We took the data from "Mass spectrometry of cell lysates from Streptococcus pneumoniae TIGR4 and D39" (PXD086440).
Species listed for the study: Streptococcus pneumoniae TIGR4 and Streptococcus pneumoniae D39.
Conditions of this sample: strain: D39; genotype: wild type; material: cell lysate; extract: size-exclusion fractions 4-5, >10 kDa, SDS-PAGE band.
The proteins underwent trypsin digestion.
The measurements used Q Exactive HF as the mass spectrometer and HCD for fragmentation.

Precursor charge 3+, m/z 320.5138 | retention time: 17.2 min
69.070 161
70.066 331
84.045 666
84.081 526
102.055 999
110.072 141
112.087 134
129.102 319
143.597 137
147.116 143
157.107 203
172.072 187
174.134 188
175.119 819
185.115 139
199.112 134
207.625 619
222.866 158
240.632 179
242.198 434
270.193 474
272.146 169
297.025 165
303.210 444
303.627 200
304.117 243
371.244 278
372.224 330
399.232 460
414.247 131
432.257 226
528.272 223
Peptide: RIEEEKR - very strong
Mods: none; Chemical formula: C39H70N14O14; Monoisotopic mass: 958.5196 Da; Error: -0.0 ppm; Backbone bonds with an ion: 5 of 6; Organism: Streptococcus pneumoniae; Neutral mass: 958.520 Da
Ions assigned:
84.05 → immonium E-H2O
84.08 → immonium K-NH3
102.06 → immonium E
112.09 → immonium R-NH3
143.60 → y(2)-NH3^2
157.11 → y(1)-H2O
175.12 → y(1)
207.63 → y(3)-H2O^2
242.20 → a(2)
270.19 → b(2)
272.15 → y(4)-H2O^2
303.21 → y(2)
371.24 → a(3)
399.23 → b(3)
414.25 → y(3)-H2O
432.26 → y(3)
528.27 → b(4)